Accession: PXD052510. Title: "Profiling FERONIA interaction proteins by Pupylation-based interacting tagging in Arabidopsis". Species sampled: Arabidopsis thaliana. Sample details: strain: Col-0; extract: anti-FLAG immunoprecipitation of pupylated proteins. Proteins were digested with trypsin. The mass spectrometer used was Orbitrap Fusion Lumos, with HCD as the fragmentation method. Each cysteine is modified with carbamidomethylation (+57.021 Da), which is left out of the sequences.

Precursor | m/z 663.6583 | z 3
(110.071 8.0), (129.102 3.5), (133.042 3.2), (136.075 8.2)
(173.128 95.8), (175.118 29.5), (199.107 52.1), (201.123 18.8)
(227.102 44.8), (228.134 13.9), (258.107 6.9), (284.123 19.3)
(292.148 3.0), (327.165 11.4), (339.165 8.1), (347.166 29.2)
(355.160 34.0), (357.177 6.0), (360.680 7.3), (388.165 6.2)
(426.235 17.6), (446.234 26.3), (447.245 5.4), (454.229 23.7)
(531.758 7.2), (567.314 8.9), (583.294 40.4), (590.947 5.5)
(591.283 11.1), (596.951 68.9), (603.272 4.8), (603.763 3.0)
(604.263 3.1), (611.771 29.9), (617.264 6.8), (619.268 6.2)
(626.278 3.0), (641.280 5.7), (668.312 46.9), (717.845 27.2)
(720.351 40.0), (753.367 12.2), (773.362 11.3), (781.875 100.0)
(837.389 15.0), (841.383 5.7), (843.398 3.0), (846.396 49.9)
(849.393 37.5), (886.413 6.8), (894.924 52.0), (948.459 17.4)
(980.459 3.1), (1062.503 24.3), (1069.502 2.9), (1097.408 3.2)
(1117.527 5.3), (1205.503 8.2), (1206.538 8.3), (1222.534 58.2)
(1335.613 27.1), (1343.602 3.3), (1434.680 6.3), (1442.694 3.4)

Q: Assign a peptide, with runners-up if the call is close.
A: SIPEGAVICNVEHHVGDR, 0.99

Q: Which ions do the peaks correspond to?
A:
- y1, 175.12
- y3, 347.17
- y4, 446.23
- y5, 583.29
- y5++, 292.15
- y6, 720.35
- y6++, 360.68
- y7, 849.39
- y8, 948.46
- y9, 1062.50
- y9++, 531.76
- y10, 1222.53
- y10++, 611.77
- y11, 1335.61
- y11++, 668.31
- y12, 1434.68
- y12++, 717.85
- y13++, 753.37
- y14++, 781.88
- y15++, 846.40
- y16++, 894.92
- y16+++, 596.95
- b2, 201.12
- y10-NH3, 1205.50
- y14-NH3++, 773.36
- y15-H2O++, 837.39
- y16-NH3++, 886.41
- a2, 173.13
- PE-CO internal, 199.11
- PE internal, 227.10
- GAV internal, 228.13
- EGA internal, 258.11
- PEG internal, 284.12
- PEGA internal, 355.16
- EGAV internal, 357.18
- ICN internal, 388.17
- PEGAV internal, 454.23
- PEGAVI internal, 567.31
- immonium H, 110.07
- immonium C(cam), 133.04